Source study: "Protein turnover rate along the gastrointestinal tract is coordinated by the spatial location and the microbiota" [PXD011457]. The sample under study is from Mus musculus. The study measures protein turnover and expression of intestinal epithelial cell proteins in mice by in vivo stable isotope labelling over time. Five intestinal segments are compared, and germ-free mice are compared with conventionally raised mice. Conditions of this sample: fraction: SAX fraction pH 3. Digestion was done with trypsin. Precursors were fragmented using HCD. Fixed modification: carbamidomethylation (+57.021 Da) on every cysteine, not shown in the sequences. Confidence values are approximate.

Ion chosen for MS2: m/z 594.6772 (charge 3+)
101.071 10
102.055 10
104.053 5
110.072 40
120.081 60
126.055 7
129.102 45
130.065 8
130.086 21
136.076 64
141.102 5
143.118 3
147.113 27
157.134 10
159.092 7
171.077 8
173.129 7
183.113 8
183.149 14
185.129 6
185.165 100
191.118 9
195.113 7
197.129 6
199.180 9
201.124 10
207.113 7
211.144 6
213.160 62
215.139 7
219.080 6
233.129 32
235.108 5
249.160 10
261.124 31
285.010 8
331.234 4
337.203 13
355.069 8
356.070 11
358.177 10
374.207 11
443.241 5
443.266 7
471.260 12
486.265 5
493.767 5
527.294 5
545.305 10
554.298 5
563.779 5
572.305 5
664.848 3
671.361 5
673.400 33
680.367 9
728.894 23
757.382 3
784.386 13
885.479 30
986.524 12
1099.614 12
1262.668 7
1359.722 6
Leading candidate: LVLPPYLTPDARDLAK
Assignment confidence: secure
Also possible: nothing close
Elemental formula: C83H136N20O23; Intensity explained: 68%; Bond coverage: 10 of 15; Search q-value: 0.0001; Taxon: Mus musculus; Neutral mass: 1781.010 Da
Peak assignments:
129.102: y1-H2O+
130.086: y1-NH3+
136.076: imm Y
147.113: y1+
157.134: LA-CO internal
183.149: LP-CO internal
185.129: LA internal
185.165: a2+
195.113: PP internal
197.129: LT-H2O internal
201.124: y2-NH3+
211.144: LP internal
213.160: b2+
215.139: LT internal
233.129: PY-CO internal
261.124: PY internal
331.234: y3+
337.203: y6++
358.177: PPY internal
374.207: PYL internal
443.241: y8++
471.260: LPPY internal
486.265: y13+++
493.767: y9++
572.305: PPYLT internal
671.361: y12-H2O++
673.400: y6+
680.367: y12++
728.894: y13++
885.479: y8+
986.524: y9+
1099.614: y10+
1262.668: y11+
1359.722: y12+